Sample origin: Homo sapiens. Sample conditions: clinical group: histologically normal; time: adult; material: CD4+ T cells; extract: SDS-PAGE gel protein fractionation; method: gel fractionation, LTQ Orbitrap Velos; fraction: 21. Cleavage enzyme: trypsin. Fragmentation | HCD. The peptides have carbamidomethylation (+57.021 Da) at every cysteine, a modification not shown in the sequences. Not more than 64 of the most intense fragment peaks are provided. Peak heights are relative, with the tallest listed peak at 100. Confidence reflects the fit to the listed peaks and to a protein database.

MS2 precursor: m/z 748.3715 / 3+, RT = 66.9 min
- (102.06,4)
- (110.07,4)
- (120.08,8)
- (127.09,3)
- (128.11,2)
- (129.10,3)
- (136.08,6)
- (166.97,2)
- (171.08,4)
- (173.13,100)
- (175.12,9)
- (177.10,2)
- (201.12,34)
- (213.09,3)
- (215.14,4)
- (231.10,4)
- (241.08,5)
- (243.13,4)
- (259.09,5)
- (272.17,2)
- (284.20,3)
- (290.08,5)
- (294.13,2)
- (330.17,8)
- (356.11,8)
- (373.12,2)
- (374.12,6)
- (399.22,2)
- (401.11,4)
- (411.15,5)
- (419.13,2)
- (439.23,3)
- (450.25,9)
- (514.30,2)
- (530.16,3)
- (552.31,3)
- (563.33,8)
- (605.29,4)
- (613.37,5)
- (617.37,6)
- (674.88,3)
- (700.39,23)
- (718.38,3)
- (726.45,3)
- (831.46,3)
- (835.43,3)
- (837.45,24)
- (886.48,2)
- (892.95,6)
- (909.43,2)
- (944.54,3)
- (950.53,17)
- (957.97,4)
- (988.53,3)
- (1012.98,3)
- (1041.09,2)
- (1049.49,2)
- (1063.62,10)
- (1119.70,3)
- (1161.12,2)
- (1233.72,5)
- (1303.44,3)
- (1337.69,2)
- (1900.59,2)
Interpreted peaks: 102.06 E immonium, 110.07 H immonium, 120.08 F immonium, 175.12 y1, 284.20 internal-GLI, 356.11 internal-EED-H2O, 374.12 internal-EED, 450.25 y3, 563.33 y4, 617.37 y10++, 674.88 y11++, 700.39 y5, 837.45 y6, 950.53 y7, 1063.62 y8, 1233.72 y10
Candidates, best first: {"(carb)-SLEEDMFDGLILHHLFQR": "99%"}
Elemental formula: C100H151N27O30S; Precursor error: +3.8 ppm; Backbone bonds with an ion: 9 of 17; Observed mass: 2242.093 Da; Residues whose order the peaks leave open: S1-F7, G9-L10, F16-Q17